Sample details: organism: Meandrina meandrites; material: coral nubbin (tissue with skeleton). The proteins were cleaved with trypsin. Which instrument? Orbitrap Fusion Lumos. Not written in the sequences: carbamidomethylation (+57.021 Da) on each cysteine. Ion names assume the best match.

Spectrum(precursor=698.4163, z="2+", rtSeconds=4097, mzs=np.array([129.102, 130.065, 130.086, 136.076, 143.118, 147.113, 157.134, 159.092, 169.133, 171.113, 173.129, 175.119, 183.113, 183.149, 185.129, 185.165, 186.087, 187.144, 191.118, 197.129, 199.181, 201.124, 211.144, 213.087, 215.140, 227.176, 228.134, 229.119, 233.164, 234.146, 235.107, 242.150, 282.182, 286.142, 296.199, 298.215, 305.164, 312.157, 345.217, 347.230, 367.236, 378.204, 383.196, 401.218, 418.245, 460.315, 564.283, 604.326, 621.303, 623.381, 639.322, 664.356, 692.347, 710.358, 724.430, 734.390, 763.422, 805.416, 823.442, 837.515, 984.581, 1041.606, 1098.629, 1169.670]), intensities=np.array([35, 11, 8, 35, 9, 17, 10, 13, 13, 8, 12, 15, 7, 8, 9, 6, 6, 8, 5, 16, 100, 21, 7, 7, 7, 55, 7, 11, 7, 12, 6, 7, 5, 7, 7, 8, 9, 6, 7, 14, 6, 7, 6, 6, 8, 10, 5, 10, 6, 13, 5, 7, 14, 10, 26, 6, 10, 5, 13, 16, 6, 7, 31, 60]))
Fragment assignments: 147.113 y1 +K, 234.146 y2 +S, 347.230 y3 +L, 460.315 y4 +I, 623.381 y5 +Y, 724.430 y6 +T, 837.515 y7 +L, 984.581 y8 +F, 1041.606 y9 +G, 1098.629 y10 +G, 1169.670 y11 +A, 227.176 b2 +LL, 298.215 b3 +A, 129.102 y1-H2O, 130.086 y1-NH3, 199.181 a2, 157.134 LA-CO internal, 173.129 LS-CO internal, 183.113 LS-H2O internal, 185.129 LA internal, 186.087 AGG internal, 187.144 LT-CO internal, 197.129 LT-H2O internal, 201.124 LS internal, 215.140 LT internal, 242.150 LAG internal, 378.204 LTY internal, 136.076 imm Y
Best hit: LLAGGFLTYILSK
Conf.: 99%
Modified residues: none
Molecular formula: C68H110N14O17
Monoisotopic mass: 1394.8173 Da
Precursor error: +0.5 ppm
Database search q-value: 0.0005
Order not shown by the fragments: none